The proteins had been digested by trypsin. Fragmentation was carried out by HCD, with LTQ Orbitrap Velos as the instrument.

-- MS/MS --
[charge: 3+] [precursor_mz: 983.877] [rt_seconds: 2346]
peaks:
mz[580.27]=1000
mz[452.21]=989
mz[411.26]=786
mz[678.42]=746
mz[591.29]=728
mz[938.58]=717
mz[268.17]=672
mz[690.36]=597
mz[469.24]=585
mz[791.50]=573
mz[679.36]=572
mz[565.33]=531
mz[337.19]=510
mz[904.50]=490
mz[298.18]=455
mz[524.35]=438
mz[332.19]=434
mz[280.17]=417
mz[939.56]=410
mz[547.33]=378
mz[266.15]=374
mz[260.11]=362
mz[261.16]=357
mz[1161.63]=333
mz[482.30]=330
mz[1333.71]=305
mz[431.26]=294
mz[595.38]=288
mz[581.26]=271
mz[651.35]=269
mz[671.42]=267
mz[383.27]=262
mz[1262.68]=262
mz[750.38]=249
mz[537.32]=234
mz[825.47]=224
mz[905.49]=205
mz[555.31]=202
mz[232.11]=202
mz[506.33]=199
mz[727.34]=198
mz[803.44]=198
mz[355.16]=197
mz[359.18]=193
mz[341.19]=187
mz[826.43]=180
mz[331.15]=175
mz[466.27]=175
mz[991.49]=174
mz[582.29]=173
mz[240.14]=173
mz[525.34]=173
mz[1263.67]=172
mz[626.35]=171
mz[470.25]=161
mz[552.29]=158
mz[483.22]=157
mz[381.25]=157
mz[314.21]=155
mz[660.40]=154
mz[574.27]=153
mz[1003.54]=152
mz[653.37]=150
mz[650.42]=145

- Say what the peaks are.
  y2+ +NK = 261.16 | y3+ +A = 332.19 | y4+ +V = 431.26 | y5+ +C[+57.0215] = 591.29 | y6+ +V = 690.36 | y7+ +I = 803.44 | y8+ +T = 904.50 | y11+ +GTV = 1161.63 | y12+ +T = 1262.68 | y13+ +A = 1333.71 | b3+ +PVA = 268.17 | b5+ +PT = 466.27 | b6+ +V = 565.33 | b7+ +L = 678.42 | b8+ +I = 791.50 | b9+ +F = 938.58 | y5-NH3+ = 574.27 | b6-H2O+ = 547.33 | b7-H2O+ = 660.40 | a7+ = 650.42 | int(PAA) = 240.14 | int(PPA) = 266.15 | int(PTV-H2O) = 280.17 | int(PTV) = 298.18 | int(TVL) = 314.21 | int(PPAA) = 337.19 | int(PAAD) = 355.16 | int(PTVL) = 411.26 | int(PPAAD) = 452.21 | int(PAADQ) = 483.22 | int(PTVLI) = 524.35 | int(PPAADQ) = 580.27 | int(PAADQV) = 582.29

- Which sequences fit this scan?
  PVAPTVLIFPPAADQVATGTVTIVC[+57.0215]VANK
Estimated confidence: secure

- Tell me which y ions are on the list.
  y2, y3, y4, y5, y6, y7, y8, y11, y12 and y13.